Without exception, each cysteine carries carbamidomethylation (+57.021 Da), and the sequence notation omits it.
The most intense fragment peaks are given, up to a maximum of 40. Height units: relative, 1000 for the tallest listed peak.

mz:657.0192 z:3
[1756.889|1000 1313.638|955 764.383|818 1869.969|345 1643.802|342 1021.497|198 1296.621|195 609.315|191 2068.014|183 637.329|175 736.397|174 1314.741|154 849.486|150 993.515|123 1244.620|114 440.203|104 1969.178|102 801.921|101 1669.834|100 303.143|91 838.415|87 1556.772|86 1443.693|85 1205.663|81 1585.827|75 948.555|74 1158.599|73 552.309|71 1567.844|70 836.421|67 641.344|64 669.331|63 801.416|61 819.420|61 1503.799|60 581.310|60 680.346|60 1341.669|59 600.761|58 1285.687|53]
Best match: VLLSLEHGVWAPNLHFH
Confidence: 99%
Modifications: none; Elemental formula: C94H137N25O22; Intensity explained: 51%; Backbone bonds with an ion: 10 of 16; Protein: Fatty acid synthase (Fasn, P19096); Protein positions: 344-360; Measured neutral mass: 1968.036 Da; Cleavage: one end was not made by the enzyme
Fragment ions: y15 (1756.889) | y6 (764.383) | y16 (1869.969) | y14 (1643.802) | y8 (1021.497) | PNLHF internal (609.315) | b8 (849.486) | y3 (440.203) | y2 (303.143) | y13 (1556.772) | y12 (1443.693) | b11 (1205.663) | b9 (948.555)

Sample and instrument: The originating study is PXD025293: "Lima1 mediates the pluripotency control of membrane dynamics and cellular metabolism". Origin (species): Mus musculus. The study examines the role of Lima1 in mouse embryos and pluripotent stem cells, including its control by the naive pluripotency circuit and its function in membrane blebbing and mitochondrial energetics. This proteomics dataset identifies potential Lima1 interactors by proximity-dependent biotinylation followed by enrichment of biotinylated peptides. Sample conditions: treatment: proximity-dependent biotinylation of Lima1 interactors; extract: anti-biotin antibody enrichment of biotinylated peptides. Cleavage enzyme: trypsin. The measurements were made on timsTOF Pro. These are deconvoluted peaks, so an ion of higher charge, the precursor included, can appear at its 1+ m/z.